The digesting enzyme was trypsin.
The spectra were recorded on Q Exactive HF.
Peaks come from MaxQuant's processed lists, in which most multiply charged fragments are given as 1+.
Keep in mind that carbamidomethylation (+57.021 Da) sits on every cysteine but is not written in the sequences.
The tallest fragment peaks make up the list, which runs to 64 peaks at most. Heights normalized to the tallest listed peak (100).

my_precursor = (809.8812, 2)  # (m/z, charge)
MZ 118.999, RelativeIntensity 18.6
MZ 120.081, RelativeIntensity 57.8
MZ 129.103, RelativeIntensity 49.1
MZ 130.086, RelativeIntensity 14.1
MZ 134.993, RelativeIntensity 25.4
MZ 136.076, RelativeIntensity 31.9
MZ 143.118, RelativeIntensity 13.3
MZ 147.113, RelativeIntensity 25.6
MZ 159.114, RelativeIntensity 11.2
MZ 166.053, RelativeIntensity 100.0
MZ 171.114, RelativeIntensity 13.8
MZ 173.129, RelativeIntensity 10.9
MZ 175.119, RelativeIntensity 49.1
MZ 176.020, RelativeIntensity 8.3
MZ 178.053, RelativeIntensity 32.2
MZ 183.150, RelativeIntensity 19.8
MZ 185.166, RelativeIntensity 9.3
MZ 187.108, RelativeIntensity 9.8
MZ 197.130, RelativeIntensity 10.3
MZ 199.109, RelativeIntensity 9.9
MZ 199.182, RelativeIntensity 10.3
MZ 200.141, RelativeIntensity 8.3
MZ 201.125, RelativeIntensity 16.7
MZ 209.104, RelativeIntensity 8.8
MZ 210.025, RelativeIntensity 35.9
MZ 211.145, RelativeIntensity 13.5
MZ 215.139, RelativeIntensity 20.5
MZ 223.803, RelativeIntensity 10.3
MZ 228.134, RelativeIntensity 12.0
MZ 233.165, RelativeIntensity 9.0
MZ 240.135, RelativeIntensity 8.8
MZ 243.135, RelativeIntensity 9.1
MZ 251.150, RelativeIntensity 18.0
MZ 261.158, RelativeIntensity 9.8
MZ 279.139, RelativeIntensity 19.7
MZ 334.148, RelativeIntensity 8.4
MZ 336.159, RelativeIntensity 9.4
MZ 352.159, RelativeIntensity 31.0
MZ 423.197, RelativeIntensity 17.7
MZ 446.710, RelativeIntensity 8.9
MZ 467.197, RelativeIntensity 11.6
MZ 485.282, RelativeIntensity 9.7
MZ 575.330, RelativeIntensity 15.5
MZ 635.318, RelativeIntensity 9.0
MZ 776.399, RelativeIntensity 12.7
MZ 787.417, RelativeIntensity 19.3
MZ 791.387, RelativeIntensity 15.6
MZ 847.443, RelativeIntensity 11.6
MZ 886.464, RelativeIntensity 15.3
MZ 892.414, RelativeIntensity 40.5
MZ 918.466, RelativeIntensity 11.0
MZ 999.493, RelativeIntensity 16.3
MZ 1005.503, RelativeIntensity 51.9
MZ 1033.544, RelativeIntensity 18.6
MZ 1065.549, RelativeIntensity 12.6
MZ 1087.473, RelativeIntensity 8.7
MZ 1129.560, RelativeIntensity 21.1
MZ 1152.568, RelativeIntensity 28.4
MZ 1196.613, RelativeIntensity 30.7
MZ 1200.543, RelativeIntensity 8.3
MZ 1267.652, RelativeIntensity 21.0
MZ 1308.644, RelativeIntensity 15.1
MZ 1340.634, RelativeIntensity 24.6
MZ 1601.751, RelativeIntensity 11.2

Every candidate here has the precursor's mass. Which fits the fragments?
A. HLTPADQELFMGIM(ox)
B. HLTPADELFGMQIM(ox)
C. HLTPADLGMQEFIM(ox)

Which one? A, HLTPADQELFMGIM(ox).

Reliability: 99%
Assignments: 166.053 -> y1+ | 279.139 -> y2+ | 336.159 -> y3+ | 467.197 -> y4+ | 251.150 -> b2+ | 635.318 -> b6+ | 892.414 -> b8+ | 446.710 -> b8++ | 1005.503 -> b9+ | 1152.568 -> b10+ | 1340.634 -> b12+ | 215.139 -> y2-CH4SO+ | 120.081 -> immonium F